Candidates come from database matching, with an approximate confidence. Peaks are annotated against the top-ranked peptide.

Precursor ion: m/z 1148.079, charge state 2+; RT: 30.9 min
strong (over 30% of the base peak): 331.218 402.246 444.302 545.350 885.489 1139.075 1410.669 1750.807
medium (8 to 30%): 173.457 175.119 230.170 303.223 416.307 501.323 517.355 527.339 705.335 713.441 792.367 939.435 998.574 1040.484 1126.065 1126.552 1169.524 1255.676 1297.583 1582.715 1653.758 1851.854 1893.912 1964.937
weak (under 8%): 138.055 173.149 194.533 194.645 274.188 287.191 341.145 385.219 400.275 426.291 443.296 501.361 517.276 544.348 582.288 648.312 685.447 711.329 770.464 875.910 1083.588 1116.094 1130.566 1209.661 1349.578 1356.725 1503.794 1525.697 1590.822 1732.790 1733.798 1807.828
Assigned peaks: y1 = 175.12 | y2 = 274.19 | y3 = 402.25 | y4 = 517.28 | y5 = 648.31 | y6 = 705.34 | y7 = 792.37 | y8 = 939.44 | y9 = 1040.48 | y10 = 1169.52 | y11 = 1297.58 | y12 = 1410.67 | y13 = 1525.70 | y14 = 1582.72 | y15 = 1653.76 | y16 = 1750.81 | y16++ = 875.91 | y17 = 1851.85 | y18 = 1964.94 | b1 = 331.22 | b2 = 444.30 | b3 = 545.35 | b5 = 713.44 | b6 = 770.46 | b7 = 885.49 | b8 = 998.57 | b10 = 1255.68 | b11 = 1356.73 | b12 = 1503.79 | b13 = 1590.82 | b16 = 1893.91 | y3-NH3 = 385.22 | y16-H2O = 1732.79 | b2-H2O = 426.29 | b3-H2O = 527.34 | a1 = 303.22 | a2 = 416.31 | a3 = 517.36 | a5 = 685.45 | parent-H2O++ = 1139.08 | int PAGD = 341.15 | int PAGDLQ = 582.29 | whole tag = 230.17 | y16-H2O isotope = 1733.80
Assignment: [TMT6plex]-TLTPAGDLQETFSGMDQVR
Confidence in the match: 99%
Calculated mass: 2294.1416 Da
Share of listed intensity explained: 85%
Protein: Presequence protease, mitochondrial (PITRM1, Q5JRX3)
Observed mass: 2294.143 Da
Order not fixed by the main ion series: none

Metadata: Sample source (organism): Homo sapiens. Conditions of this sample: material: sperm from semen; clinical group: normal. Cleavage enzyme: trypsin. The measurements used Orbitrap Fusion as the mass spectrometer and HCD for fragmentation.